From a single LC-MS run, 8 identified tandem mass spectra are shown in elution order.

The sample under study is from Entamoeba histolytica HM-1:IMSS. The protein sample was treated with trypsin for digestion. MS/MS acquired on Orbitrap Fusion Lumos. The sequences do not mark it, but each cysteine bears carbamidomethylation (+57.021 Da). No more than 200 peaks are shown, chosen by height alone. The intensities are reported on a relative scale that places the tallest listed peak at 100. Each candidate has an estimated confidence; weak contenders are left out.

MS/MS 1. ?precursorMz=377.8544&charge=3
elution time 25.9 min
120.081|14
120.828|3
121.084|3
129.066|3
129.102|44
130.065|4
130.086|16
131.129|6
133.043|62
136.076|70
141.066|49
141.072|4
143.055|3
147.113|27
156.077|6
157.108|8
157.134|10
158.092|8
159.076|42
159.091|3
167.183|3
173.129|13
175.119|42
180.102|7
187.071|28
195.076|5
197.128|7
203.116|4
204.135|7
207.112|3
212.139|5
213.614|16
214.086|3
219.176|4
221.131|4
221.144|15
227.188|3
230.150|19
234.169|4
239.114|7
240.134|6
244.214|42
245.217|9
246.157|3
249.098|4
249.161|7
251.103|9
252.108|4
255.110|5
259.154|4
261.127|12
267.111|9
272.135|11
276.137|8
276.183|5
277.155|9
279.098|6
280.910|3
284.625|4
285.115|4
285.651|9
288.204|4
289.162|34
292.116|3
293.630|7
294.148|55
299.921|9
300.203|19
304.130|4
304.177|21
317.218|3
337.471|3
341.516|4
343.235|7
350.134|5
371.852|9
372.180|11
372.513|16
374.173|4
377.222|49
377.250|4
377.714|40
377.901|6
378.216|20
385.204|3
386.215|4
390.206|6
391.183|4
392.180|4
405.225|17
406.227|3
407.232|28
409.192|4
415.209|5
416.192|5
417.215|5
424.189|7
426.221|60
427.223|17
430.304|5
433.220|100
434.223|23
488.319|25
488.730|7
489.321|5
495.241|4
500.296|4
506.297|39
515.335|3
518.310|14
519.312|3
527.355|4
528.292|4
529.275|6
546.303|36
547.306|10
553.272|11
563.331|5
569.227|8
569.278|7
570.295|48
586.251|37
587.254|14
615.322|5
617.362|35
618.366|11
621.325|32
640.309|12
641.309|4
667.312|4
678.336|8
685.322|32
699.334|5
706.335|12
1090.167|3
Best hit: RFEICHNR, 99%
Molecular formula: C47H74N18O13S; Monoisotopic mass: 1130.5403 Da; Bond coverage: 6 of 7; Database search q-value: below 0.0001; From protein: SH3 domain protein (EHI_187770, C4M9I2)
Peak identities:
Imm-F 120.08
Imm-F M+1 121.08
Imm-C(cam) 133.04
y1-H2O 157.11
y1-NH3 158.09
y1 175.12
y3²⁺ 213.61
y2-NH3 272.14
a2 276.18
y4-NH3²⁺ 285.12
y2 289.16
y4²⁺ 293.63
b2 304.18
precursor-H2O³⁺ 371.85
precursor-NH3³⁺ 372.18
a3 405.23
a3 M+1 406.23
y3-NH3 409.19
b3-H2O 415.21
b3-NH3 416.19
y3 426.22
y3 M+1 427.22
b3 433.22
b3 M+1 434.22
a4 518.31
a4 M+1 519.31
b4-H2O 528.29
b4-NH3 529.28
b4 546.30
b4 M+1 547.31
y4-NH3 569.23
y4 586.25
y4 M+1 587.25
a5 678.34
y5 699.33
b5 706.34

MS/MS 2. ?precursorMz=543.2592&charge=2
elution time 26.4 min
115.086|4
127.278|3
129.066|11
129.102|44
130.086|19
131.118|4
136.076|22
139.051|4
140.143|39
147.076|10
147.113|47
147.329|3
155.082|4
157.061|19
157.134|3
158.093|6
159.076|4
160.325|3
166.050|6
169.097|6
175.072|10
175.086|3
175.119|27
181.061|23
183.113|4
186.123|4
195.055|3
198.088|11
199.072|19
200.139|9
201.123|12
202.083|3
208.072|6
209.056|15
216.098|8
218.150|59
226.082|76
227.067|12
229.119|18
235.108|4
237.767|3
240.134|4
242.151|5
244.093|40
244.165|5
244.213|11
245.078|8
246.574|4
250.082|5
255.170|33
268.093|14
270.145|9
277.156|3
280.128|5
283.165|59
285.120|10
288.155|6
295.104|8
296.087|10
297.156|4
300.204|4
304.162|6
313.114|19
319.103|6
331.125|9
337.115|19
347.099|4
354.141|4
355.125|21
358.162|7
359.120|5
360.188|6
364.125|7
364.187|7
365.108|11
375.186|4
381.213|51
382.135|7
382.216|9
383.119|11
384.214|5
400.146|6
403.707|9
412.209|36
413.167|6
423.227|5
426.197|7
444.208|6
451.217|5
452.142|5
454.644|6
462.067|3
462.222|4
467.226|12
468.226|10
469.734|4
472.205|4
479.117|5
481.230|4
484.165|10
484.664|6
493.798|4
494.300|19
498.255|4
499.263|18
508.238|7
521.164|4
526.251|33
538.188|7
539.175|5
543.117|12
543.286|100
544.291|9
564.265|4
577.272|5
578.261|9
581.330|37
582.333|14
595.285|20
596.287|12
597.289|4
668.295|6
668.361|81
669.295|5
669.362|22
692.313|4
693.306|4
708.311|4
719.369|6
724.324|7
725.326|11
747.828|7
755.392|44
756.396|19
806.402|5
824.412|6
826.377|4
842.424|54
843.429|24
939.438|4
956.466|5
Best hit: ENSSSSLYAK, 99%
Molecular formula: C45H72N12O19; Monoisotopic mass: 1084.5037 Da; Bond coverage: 9 of 9; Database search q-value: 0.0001; From protein: Iron-sulfur flavoprotein, putative (EHI_134740, C4M023)
Peak identities:
y1-H2O 129.10
y1-NH3 130.09
Imm-Y 136.08
internal-SS-CO 147.08
y1 147.11
internal-SS-H2O 157.06
internal-SS 175.07
y2-H2O 200.14
y2-NH3 201.12
internal-NS 202.08
a2 216.10
y2 218.15
b2-H2O 226.08
b2-NH3 227.07
internal-YA 235.11
b2 244.09
internal-SSL-H2O 270.15
internal-LY 277.16
internal-SSL 288.16
b3-H2O 313.11
b3 331.13
y3-NH3 364.19
internal-SSSL 375.19
y3 381.21
y3 M+1 382.22
b4-H2O 400.15
internal-SSLY 451.22
y9-H2O²⁺ 469.73
y4 494.30
y5 581.33
y5 M+1 582.33
y6 668.36
y6 M+1 669.36
y7 755.39
y7 M+1 756.40
y8-H2O 824.41
y8 842.42
y8 M+1 843.43
y9-NH3 939.44
y9 956.47

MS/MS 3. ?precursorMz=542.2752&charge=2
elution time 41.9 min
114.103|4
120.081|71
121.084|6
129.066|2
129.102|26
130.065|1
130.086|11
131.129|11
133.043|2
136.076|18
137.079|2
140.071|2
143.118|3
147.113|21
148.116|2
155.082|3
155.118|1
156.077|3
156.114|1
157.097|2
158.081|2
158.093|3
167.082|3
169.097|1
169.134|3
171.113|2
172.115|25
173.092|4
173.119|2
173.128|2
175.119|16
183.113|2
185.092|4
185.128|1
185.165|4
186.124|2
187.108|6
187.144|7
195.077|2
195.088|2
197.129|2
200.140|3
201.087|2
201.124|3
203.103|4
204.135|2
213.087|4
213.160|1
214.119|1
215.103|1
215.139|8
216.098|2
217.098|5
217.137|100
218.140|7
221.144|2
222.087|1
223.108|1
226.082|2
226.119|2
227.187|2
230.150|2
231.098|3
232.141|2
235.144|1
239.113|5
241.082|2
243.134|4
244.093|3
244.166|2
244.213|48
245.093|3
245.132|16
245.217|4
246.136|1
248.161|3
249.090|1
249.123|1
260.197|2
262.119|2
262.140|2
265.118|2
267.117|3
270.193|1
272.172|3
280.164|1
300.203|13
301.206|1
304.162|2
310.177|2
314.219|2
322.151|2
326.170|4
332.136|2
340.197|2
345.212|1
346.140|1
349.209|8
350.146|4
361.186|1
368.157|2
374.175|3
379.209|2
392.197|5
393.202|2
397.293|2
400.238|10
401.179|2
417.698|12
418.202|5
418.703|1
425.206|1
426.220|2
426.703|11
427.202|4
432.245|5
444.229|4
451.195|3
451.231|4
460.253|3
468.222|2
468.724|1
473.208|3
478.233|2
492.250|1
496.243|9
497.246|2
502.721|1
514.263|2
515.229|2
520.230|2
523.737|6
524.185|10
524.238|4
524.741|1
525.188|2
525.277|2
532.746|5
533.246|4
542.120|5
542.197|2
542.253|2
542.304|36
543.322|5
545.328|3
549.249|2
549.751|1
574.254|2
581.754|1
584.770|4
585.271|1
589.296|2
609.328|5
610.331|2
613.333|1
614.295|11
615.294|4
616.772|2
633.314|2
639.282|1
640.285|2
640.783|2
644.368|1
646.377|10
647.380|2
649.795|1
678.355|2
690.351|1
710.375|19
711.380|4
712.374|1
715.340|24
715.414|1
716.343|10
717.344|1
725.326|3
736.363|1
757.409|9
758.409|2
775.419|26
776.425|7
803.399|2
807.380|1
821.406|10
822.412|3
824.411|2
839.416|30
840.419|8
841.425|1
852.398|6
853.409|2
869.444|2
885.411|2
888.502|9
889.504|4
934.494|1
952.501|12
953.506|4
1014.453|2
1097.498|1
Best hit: MLETLM(ox)TTK, 99%
Molecular formula: C45H82N10O16S2; Monoisotopic mass: 1082.5352 Da; Bond coverage: 8 of 8; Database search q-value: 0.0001
Peak identities:
y1-H2O 129.10
y1-NH3 130.09
y1 147.11
y1 M+1 148.12
a2 217.14
a2 M+1 218.14
y2-H2O 230.15
b2 245.13
b2 M+1 246.14
y2 248.16
y3 349.21
b3 374.18
y4-CH4SO 432.25
y4-H2O 478.23
y4 496.24
y4 M+1 497.25
y5-CH4SO 545.33
y5 609.33
y5 M+1 610.33
y6-CH4SO 646.38
y6-CH4SO M+1 647.38
y6 710.38
y6 M+1 711.38
y7-CH4SO 775.42
y7-CH4SO M+1 776.43
y7-H2O 821.41
y7-H2O M+1 822.41
y7 839.42
y7 M+1 840.42
y7 M+2 841.43
y8-CH4SO 888.50
y8-CH4SO M+1 889.50
y8-H2O 934.49
y8 952.50
y8 M+1 953.51
Looks chimeric with: KAIAEM(ox)DNFEVEGR (3+, m/z 542.26): y1 175.12, b2 200.14, y2 232.14, y3 361.19, y4 460.25, y5 589.30, y6 736.36

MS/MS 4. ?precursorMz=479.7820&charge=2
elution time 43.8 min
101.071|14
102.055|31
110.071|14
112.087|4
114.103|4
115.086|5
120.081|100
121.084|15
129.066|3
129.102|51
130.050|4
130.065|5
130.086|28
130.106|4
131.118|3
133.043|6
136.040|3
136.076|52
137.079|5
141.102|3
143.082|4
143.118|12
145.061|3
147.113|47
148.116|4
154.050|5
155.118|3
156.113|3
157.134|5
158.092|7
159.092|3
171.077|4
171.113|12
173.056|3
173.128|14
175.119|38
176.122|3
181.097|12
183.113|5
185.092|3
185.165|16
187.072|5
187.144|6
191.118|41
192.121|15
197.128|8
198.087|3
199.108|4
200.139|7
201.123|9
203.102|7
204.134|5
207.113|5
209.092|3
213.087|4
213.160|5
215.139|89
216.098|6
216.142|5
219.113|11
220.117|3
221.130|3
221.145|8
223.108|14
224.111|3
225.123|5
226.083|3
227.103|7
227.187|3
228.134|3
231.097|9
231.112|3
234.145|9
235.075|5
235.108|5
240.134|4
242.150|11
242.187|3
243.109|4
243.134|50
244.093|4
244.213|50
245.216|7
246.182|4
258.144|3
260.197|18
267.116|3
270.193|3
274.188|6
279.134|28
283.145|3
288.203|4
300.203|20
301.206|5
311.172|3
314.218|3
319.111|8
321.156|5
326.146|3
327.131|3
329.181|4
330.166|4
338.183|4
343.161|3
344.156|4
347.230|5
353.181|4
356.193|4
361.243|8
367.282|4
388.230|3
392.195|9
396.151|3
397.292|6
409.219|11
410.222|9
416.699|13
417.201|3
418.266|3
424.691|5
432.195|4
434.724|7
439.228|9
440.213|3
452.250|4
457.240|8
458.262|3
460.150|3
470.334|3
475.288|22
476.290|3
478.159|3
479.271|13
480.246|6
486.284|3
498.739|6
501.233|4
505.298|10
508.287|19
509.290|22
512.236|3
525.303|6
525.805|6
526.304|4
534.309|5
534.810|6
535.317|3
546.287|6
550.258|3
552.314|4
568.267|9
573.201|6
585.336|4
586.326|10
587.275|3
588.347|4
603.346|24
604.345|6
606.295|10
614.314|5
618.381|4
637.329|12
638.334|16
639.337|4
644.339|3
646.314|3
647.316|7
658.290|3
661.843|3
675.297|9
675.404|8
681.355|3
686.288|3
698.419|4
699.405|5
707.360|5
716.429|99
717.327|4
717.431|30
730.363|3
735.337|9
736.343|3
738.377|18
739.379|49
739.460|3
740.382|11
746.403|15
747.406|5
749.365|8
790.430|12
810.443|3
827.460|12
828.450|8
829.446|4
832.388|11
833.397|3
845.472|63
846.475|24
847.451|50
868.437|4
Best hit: IELQNTIK, 99%
Molecular formula: C42H75N11O14; Monoisotopic mass: 957.5495 Da; Bond coverage: 7 of 7; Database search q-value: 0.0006; From protein: BAR/SH3 domain containing protein (EHI_091530, C4M9E1)
Peak identities:
Imm-Q 101.07
Imm-E 102.06
y1-H2O 129.10
y1-NH3 130.09
y1 147.11
y1 M+1 148.12
a2 215.14
a2 M+1 216.14
b2-H2O 225.12
y2-H2O 242.19
b2 243.13
y2 260.20
internal-NTI-H2O 311.17
internal-QNT-H2O 326.15
internal-NTI 329.18
internal-QNT 344.16
internal-LQN 356.19
y3 361.24
internal-LQNT 457.24
y4-NH3 458.26
y4 475.29
y4 M+1 476.29
y5-H2O 585.34
y5 603.35
y5 M+1 604.35
b6-H2O 681.36
y6-H2O 698.42
y6-NH3 699.41
y6 716.43
y6 M+1 717.43
y7-H2O 827.46
y7-NH3 828.45
y7 845.47
y7 M+1 846.48
Looks chimeric with: AFTEVAYR (2+, m/z 478.75): y1 175.12, b2 219.11, y2 338.18, y3 409.22, y4 508.29, y5 637.33, y6 738.38

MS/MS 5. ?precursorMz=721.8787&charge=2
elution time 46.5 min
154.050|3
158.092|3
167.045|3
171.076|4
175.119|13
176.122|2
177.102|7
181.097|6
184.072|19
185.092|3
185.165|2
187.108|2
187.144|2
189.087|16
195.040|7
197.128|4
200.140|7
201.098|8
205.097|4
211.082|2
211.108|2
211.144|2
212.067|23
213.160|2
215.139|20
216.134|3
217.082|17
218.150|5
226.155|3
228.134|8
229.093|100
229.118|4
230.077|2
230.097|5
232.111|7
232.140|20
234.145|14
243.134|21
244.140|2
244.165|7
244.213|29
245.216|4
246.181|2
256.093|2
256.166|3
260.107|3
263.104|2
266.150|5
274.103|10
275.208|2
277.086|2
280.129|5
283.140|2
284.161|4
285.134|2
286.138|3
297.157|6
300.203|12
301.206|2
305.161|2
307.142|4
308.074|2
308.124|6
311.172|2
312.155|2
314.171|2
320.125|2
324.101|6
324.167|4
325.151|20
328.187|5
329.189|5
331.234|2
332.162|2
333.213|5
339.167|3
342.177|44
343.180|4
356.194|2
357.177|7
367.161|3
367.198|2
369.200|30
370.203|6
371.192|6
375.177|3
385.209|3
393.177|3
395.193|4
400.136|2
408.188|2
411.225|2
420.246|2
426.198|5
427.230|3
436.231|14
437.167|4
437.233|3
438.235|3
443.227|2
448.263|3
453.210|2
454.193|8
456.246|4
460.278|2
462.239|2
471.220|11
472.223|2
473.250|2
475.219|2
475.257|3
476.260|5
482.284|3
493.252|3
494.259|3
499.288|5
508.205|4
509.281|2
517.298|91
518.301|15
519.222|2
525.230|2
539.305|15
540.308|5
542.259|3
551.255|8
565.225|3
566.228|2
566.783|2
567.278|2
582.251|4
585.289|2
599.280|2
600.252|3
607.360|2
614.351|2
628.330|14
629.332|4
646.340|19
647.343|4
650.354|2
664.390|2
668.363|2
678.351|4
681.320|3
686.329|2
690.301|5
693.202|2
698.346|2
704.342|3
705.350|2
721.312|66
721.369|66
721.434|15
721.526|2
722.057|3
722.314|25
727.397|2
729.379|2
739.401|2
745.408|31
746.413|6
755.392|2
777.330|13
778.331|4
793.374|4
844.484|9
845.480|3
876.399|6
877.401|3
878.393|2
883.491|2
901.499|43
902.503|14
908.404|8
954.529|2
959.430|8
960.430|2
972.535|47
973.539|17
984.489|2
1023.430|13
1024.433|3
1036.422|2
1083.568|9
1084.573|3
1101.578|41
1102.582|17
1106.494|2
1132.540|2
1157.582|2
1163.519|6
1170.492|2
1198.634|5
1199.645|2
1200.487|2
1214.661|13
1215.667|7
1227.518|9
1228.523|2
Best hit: NNLEAGVVEPSVSK, 99%
Molecular formula: C61H103N17O23; Monoisotopic mass: 1441.7413 Da; Bond coverage: 11 of 13; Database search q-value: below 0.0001; From protein: T-complex protein 1 subunit alpha (EHI_155220, C4LW75)
Peak identities:
internal-PS 185.09
internal-SV 187.11
internal-NL-CO 200.14
a2 201.10
b2-H2O 211.08
internal-VE-H2O 211.11
b2-NH3 212.07
internal-LE-CO 215.14
y2-H2O 216.13
internal-NL 228.13
b2 229.09
internal-VE 229.12
b2 M+1 230.10
y2 234.15
internal-LE 243.13
internal-LE M+1 244.14
internal-GVV 256.17
internal-PSV-H2O 266.15
internal-PSV 284.16
internal-LEA 314.17
b3-H2O 324.17
b3-NH3 325.15
internal-VVE 328.19
y3 333.21
internal-NLE-H2O 339.17
b3 342.18
b3 M+1 343.18
internal-NLE 357.18
internal-LEAG 371.19
internal-GVVE 385.21
y4 420.25
a4 443.23
b4-H2O 453.21
b4-NH3 454.19
b4 471.22
b4 M+1 472.22
y5-H2O 499.29
y5 517.30
y5 M+1 518.30
b5-NH3 525.23
b5 542.26
b6-NH3 582.25
b6 599.28
y6-H2O 628.33
y6-H2O M+1 629.33
y6 646.34
y6 M+1 647.34
b7-NH3 681.32
b7 698.35
y7-H2O 727.40
y7 745.41
y7 M+1 746.41
y8 844.48
y8 M+1 845.48
y9-H2O 883.49
y9 901.50
y9 M+1 902.50
y10-H2O 954.53
y10 972.54
y10 M+1 973.54
y11-H2O 1083.57
y11-H2O M+1 1084.57
y11 1101.58
y11 M+1 1102.58
y12 1214.66
y12 M+1 1215.67

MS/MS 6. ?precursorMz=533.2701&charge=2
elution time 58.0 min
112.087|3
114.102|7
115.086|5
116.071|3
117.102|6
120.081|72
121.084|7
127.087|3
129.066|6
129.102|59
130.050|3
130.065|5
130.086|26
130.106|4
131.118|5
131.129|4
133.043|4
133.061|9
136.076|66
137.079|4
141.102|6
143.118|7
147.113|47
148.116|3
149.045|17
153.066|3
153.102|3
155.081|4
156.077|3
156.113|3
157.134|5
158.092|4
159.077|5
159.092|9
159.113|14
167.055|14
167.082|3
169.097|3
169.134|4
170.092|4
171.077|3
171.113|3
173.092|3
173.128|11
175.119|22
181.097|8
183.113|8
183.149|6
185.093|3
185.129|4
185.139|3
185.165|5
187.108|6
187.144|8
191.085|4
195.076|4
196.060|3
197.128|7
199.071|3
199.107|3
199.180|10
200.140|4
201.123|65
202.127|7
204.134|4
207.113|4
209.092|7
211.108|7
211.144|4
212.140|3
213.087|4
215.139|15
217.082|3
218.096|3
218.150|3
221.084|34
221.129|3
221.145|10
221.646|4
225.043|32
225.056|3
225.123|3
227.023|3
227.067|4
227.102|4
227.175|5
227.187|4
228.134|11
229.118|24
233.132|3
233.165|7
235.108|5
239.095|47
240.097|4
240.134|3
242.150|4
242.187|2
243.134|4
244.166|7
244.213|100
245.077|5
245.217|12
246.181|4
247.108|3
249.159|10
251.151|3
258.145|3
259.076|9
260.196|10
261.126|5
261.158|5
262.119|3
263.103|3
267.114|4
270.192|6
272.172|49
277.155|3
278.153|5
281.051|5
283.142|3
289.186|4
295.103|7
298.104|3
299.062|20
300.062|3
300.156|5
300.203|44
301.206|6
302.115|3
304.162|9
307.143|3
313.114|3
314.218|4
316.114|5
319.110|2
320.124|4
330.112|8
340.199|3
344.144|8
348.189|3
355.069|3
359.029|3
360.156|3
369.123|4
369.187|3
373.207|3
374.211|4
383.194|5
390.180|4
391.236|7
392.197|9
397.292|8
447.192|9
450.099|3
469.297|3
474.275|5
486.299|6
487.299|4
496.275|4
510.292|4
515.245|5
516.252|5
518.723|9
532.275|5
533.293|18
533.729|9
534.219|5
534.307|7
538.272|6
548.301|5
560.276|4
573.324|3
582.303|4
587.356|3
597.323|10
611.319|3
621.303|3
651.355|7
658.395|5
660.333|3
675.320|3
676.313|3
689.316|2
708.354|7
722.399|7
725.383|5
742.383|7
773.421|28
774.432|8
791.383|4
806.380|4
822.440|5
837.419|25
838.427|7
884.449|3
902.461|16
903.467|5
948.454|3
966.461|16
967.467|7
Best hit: VEDALM(ox)LMK, 99%
Molecular formula: C45H80N10O15S2; Monoisotopic mass: 1064.5246 Da; Bond coverage: 8 of 8; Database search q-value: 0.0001; From protein: NADP-dependent isopropanol dehydrogenase (ADH1, P35630)
Peak identities:
y1-H2O 129.10
y1-NH3 130.09
y1 147.11
y1 M+1 148.12
a2 201.12
a2 M+1 202.13
b2-H2O 211.11
b2 229.12
y2-NH3 261.13
y2 278.15
b3 344.14
y3-NH3 374.21
y3 391.24
y4-CH4SO 474.28
y4 538.27
y5-CH4SO 587.36
y5 651.36
y6-CH4SO 658.40
y6 722.40
y7-CH4SO 773.42
y7 837.42
y7 M+1 838.43
y8-CH4SO 902.46
y8-CH4SO M+1 903.47
y8-H2O 948.45
y8 966.46
y8 M+1 967.47

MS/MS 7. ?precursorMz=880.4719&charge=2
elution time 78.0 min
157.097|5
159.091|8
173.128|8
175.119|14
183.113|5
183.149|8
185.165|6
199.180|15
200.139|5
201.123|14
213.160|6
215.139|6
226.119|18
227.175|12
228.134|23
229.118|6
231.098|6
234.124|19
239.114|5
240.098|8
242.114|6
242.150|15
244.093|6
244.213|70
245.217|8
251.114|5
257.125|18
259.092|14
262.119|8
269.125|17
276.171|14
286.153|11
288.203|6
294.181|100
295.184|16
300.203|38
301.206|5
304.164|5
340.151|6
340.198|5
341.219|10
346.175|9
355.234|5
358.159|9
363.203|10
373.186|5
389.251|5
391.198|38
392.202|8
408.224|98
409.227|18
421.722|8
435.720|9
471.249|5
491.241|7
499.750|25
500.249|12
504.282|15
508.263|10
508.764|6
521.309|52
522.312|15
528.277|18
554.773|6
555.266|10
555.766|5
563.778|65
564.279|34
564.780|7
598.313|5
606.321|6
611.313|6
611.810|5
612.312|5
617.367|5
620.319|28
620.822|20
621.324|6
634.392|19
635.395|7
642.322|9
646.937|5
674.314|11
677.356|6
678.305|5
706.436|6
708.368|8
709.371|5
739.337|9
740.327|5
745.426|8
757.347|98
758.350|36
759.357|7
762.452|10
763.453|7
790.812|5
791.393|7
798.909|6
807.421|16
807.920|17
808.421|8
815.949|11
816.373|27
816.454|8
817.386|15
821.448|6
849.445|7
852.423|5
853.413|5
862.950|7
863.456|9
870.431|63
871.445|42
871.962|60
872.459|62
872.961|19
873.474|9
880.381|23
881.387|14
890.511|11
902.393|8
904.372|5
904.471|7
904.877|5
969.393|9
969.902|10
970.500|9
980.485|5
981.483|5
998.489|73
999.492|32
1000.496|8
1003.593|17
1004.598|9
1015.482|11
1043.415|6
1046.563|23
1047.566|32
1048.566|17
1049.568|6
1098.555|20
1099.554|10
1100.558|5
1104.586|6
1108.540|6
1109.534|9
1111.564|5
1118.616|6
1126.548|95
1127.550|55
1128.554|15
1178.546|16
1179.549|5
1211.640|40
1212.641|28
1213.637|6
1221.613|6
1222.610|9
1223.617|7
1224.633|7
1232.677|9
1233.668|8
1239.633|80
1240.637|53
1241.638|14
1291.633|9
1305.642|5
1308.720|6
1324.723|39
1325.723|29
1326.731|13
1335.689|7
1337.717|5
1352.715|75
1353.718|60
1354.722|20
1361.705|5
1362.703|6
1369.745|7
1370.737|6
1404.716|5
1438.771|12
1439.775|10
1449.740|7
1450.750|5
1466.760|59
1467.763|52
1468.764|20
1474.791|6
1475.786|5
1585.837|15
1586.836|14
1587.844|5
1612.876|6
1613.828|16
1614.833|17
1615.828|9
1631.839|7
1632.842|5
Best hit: ERIENDIQQLLNFK, 99%
Molecular formula: C77H126N22O25; Monoisotopic mass: 1758.9264 Da; Bond coverage: 13 of 13; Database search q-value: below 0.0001; From protein: Actin, putative (EHI_008780, C4M0P2)
Peak identities:
internal-LL-CO 199.18
internal-LN-CO 200.14
internal-DI-CO 201.12
internal-LL 227.18
internal-LN 228.13
internal-DI 229.12
internal-NF-CO 234.12
internal-IQ 242.15
internal-EN 244.09
internal-QQ 257.13
internal-NF 262.12
b2-NH3 269.13
y2-H2O 276.17
b2 286.15
y2 294.18
y2 M+1 295.18
internal-LLN 341.22
internal-QLL 355.23
y3-NH3 391.20
y3-NH3 M+1 392.20
y3 408.22
y3 M+1 409.23
b7²⁺ 435.72
b8-NH3²⁺ 491.24
b8²⁺ 499.75
b8²⁺ M+1 500.25
y4-NH3 504.28
y4 521.31
y4 M+1 522.31
b4 528.28
b9-H2O²⁺ 554.77
b9-NH3²⁺ 555.27
b9-NH3²⁺ M+1 555.77
b9²⁺ 563.78
b9²⁺ M+1 564.28
b9²⁺ M+2 564.78
b10-H2O²⁺ 611.31
b10-H2O²⁺ M+1 611.81
b10-H2O²⁺ M+2 612.31
y5-NH3 617.37
b10²⁺ 620.32
b10²⁺ M+1 620.82
b10²⁺ M+2 621.32
y5 634.39
y5 M+1 635.40
b5 642.32
b6-H2O 739.34
b6-NH3 740.33
y6-NH3 745.43
b6 757.35
b6 M+1 758.35
b6 M+2 759.36
y6 762.45
y6 M+1 763.45
b13-NH3²⁺ 798.91
b13²⁺ 807.42
b13²⁺ M+1 807.92
b13²⁺ M+2 808.42
y13²⁺ 815.95
y13²⁺ M+1 816.45
b7-H2O 852.42
b7-NH3 853.41
b7 870.43
precursor-NH3²⁺ 871.96
precursor-NH3²⁺ M+1 872.46
precursor-NH3²⁺ M+2 872.96
y7 890.51
a8 970.50
b8-H2O 980.49
b8-H2O M+1 981.48
b8 998.49
b8 M+1 999.49
b8 M+2 1000.50
y8 1003.59
y8 M+1 1004.60
a9 1098.56
a9 M+1 1099.55
a9 M+2 1100.56
b9-H2O 1108.54
y9 1118.62
b9 1126.55
b9 M+1 1127.55
b9 M+2 1128.55
a10 1211.64
a10 M+1 1212.64
a10 M+2 1213.64
b10-H2O 1221.61
b10-NH3 1222.61
b10-NH3 M+1 1223.62
b10 1239.63
b10 M+1 1240.64
b10 M+2 1241.64
a11 1324.72
a11 M+1 1325.72
a11 M+2 1326.73
b11-NH3 1335.69
b11 1352.72
b11 M+1 1353.72
b11 M+2 1354.72
y11 1361.71
y11 M+1 1362.70
a12 1438.77
a12 M+1 1439.78
b12-NH3 1449.74
b12-NH3 M+1 1450.75
b12 1466.76
b12 M+1 1467.76
b12 M+2 1468.76
y12 1474.79
y12 M+1 1475.79
a13 1585.84
a13 M+1 1586.84
a13 M+2 1587.84
y13-H2O 1612.88
b13 1613.83
b13 M+1 1614.83
b13 M+2 1615.83
Looks chimeric with: TFTHFDADHSGTM(ox)DLNEM(ox)MAALPQLGFDITR (4+, m/z 879.40): y1 175.12, y3 389.25, y6 708.37, y7 821.45, y9 1046.56

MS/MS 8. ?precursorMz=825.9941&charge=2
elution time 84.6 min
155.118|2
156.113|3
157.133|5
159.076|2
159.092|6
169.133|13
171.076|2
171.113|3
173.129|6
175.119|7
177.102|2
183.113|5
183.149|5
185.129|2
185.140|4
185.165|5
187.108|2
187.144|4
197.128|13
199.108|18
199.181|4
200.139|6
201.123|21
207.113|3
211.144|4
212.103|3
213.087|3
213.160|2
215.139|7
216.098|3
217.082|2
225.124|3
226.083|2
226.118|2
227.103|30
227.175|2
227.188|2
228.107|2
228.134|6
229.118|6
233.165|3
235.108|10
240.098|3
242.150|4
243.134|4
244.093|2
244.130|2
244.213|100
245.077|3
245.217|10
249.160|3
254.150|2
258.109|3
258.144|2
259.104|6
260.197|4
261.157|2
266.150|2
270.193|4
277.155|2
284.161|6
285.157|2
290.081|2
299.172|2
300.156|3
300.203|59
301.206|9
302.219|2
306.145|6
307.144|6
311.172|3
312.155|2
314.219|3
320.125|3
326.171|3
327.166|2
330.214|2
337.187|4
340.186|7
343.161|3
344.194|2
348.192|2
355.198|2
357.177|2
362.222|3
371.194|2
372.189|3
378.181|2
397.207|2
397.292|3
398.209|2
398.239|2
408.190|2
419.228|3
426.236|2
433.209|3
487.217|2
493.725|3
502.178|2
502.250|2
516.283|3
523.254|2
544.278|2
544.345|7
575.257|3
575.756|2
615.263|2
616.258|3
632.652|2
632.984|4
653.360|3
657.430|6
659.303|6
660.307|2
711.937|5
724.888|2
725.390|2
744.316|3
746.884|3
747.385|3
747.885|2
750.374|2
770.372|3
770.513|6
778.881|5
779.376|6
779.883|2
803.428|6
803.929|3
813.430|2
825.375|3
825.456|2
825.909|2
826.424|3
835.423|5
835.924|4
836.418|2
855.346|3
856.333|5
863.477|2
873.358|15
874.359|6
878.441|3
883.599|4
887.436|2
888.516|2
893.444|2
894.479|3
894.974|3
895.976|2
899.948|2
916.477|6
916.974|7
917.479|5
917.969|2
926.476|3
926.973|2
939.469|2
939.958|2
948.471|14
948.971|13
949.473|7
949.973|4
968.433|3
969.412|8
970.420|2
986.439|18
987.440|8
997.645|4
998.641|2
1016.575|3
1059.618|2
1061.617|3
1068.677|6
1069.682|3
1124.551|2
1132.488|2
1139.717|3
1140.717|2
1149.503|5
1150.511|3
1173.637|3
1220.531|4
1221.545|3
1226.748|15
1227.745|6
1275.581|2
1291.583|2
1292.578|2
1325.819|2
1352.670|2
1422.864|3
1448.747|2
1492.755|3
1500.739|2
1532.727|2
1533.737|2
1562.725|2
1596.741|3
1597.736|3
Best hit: DIPVSAANLLIGGAVIK, 90%
Molecular formula: C75H131N19O22; Monoisotopic mass: 1649.9716 Da; Bond coverage: 11 of 16; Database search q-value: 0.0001; From protein: Phospholipid-transporting ATPase (EHI_096620, C4LWH4)
Peak identities:
a2 201.12
b2 229.12
y2 260.20
b3 326.17
y6 544.35
y7 657.43
y15²⁺ 711.94
b8-H2O 750.37
y8 770.51
y9 883.60
y10 997.65
y10 M+1 998.64
y11 1068.68
y11 M+1 1069.68
y12 1139.72
y12 M+1 1140.72
y13 1226.75
y13 M+1 1227.75
y14 1325.82
y15 1422.86